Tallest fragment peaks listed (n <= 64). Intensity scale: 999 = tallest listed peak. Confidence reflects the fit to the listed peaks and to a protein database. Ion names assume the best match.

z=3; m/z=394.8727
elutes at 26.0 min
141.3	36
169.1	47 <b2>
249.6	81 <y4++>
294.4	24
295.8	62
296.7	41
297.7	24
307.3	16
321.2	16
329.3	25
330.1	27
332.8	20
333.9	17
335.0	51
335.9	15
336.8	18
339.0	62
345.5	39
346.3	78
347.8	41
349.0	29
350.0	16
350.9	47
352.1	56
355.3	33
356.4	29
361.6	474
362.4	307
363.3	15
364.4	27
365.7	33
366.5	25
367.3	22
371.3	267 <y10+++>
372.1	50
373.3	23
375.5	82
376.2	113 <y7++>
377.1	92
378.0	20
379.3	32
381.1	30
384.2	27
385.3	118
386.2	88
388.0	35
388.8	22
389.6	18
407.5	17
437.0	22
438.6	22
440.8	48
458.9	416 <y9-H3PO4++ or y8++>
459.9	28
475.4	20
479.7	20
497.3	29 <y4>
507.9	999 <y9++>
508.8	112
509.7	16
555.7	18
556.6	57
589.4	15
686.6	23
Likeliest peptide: APPS(ph)PGVPPKR (0.80)
Precursor neutral mass: 1181.596 Da

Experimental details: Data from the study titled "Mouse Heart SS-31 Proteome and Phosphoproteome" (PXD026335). Source organism: Mus musculus. The protease used was trypsin. Fragmentation technique: CID. Fragments were measured at unit resolution, so match them within 0.5 m/z.